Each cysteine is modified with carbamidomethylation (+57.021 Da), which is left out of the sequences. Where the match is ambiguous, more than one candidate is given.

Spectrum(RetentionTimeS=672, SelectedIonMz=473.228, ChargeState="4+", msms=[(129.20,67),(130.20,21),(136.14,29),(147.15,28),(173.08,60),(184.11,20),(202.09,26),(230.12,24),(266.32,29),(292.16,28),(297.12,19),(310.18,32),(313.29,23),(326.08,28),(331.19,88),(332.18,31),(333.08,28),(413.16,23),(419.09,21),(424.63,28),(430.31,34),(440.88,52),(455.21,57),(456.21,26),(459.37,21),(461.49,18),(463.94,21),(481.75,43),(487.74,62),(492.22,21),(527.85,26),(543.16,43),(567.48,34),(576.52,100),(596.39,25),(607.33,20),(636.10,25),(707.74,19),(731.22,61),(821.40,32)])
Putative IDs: {"NDTVGDHPAQMQHKPSK": "99%"}
PTMs: none
Monoisotopic mass: 1888.8850 Da
Intensity explained: 48%
Species: Homo sapiens
Peak identities:
y1-H2O: 129.20
y1: 147.15
a2: 202.09
b2: 230.12
y3-H2O or b3-H2O: 313.29
y3 or b3: 331.19
b4-NH3: 413.16
b8²⁺: 419.09
b4: 430.31
y4: 459.37
y13³⁺: 487.74
y8²⁺: 492.22
y9²⁺: 527.85
y10²⁺: 576.52
y5: 596.39
y11-H2O²⁺: 636.10
y13²⁺: 731.22

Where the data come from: Sample: Homo sapiens. The digesting enzyme was trypsin. The instrument in this experiment was Q Exactive HF; ions were fragmented by HCD. MS2 resolution: low (0.5 m/z tolerance).